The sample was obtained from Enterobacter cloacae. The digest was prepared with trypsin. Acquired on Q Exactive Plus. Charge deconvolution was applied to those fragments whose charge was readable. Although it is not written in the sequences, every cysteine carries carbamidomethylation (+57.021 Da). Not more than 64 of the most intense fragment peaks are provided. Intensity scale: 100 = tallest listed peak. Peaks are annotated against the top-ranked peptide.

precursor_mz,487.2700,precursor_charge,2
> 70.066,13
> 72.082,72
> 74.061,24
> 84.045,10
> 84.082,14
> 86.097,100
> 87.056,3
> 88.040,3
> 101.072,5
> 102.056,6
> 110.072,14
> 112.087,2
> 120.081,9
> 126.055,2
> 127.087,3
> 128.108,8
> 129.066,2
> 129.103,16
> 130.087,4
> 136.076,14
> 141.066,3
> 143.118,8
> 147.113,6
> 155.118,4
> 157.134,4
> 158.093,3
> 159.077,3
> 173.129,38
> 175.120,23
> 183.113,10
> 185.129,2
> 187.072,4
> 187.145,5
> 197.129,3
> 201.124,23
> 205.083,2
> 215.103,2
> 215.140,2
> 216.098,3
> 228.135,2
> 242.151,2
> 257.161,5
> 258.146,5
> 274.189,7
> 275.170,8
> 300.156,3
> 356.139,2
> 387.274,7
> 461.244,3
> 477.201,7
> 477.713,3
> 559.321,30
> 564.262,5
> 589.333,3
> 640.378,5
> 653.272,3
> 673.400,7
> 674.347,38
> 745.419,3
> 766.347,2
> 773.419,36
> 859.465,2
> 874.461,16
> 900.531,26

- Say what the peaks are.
  y_1+	175.120
y_2+	274.189
y_3+	387.274
y_5+	559.321
y_6+	674.347
y_7+	773.419
y_8+	874.461
b_2+	201.124
y_1-NH3+	158.093
y_2-NH3+	257.161
b_2-H2O+	183.113
a_2+	173.129
VD internal	215.103
immonium V	72.082
immonium T	74.061
immonium L/I	86.097
immonium D	88.040
immonium R-NH3	112.087

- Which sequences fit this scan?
  VTVDGDIVR
Confidence: 0.99

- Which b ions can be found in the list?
  b2.